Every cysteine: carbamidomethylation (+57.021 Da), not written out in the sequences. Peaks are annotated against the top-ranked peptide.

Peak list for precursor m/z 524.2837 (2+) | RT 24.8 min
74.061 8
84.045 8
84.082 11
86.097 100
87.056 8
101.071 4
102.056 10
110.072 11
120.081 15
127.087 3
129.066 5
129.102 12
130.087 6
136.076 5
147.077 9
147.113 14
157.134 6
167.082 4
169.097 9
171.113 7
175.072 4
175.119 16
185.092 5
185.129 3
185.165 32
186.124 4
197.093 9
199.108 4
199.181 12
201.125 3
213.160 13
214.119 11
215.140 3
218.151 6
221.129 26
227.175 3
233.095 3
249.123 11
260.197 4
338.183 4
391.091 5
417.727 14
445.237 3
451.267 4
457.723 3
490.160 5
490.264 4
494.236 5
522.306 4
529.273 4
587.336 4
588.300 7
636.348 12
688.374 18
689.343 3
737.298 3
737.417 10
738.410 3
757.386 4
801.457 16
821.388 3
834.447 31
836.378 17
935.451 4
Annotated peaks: L/I immonium 86.097, y7 834.447, y1 175.119, y7 2+ 417.727, y5 636.348, b2 214.119, b2-NH3 197.093, N immonium 87.056, T immonium 74.061, Y immonium 136.076, y2 338.183, y3 451.267, a2 186.124, y4 522.306
Putative IDs:
  VNPTNALYR [0.99]
Monoisotopic mass: 1046.5509 Da | Mass error: +1.9 ppm | Intensity explained: 37% | Neutral mass: 1046.553 Da | Residues whose order the peaks leave open: V1-N2, P3-T4

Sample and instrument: Enzymatic digestion was performed using trypsin. Fragmentation = HCD.